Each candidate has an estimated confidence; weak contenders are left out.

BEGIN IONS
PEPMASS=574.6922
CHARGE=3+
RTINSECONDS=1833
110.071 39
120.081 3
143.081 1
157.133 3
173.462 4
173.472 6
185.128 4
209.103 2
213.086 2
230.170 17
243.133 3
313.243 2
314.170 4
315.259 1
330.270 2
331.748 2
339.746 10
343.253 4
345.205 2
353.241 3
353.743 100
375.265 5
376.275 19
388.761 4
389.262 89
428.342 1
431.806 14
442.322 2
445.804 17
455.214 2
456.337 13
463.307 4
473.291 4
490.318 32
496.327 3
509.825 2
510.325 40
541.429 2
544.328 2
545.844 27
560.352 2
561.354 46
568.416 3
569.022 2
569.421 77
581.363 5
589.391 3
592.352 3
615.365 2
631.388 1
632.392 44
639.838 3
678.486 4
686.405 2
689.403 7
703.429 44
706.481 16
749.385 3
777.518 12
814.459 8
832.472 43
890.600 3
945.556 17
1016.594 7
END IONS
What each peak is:
m/z 376.275: y1 +K(tmt)
m/z 490.318: y2 +N
m/z 561.354: y3 +A
m/z 632.392: y4 +A
m/z 703.429: y5 +A
m/z 832.472: y6 +E
m/z 945.556: y7 +I
m/z 1016.594: y8 +A
m/z 343.253: b1 +(tmt)-L
m/z 456.337: b2 +I
m/z 569.421: b3 +L
m/z 706.481: b4 +H
m/z 353.743: b4 2+
m/z 777.518: b5 +A
m/z 389.262: b5 2+
m/z 890.600: b6 +I
m/z 445.804: b6 2+
m/z 510.325: b7 2+ +E
m/z 545.844: b8 2+ +A
m/z 581.363: b9 2+ +A
m/z 544.328: y3-NH3
m/z 615.365: y4-NH3
m/z 686.405: y5-NH3
m/z 814.459: y6-H2O
m/z 315.259: a1
m/z 428.342: a2
m/z 541.429: a3
m/z 678.486: a4
m/z 569.022: p-NH3 3+
m/z 143.081: internal-AA
m/z 157.133: internal-AI-CO
m/z 185.128: internal-AI
m/z 209.103: internal-HA
m/z 243.133: internal-IE
m/z 314.170: internal-AIE
m/z 110.071: imm(H)
m/z 230.170: whole tag
Peptide call: (tmt)-LILHAIEAAANK(tmt) (99%)
Modifications: a TMT 6/10/11-plex tag on the N-terminus and a TMT 6/10/11-plex tag on K12
Matched intensity: 88%
Cleavages seen: 11 of 11
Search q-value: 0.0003
Source protein: tRNA (guanine(26)-N(2))-dimethyltransferase (CTHT_0038300, G0S8J4)
Neutral mass: 1721.055 Da
Residues the ladder does not order: none

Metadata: The biological material was derived from Thermochaetoides thermophila. The sample: strain: CGMCC 3.17990; material: mycelium; medium: CCM medium; time: 3 days growth; temperature: 30, 50 and 55 °C mixed in one TMT set; fraction: 13. Peptides were produced with trypsin as the protease. Instrument: Q Exactive Plus (fragmentation by HCD).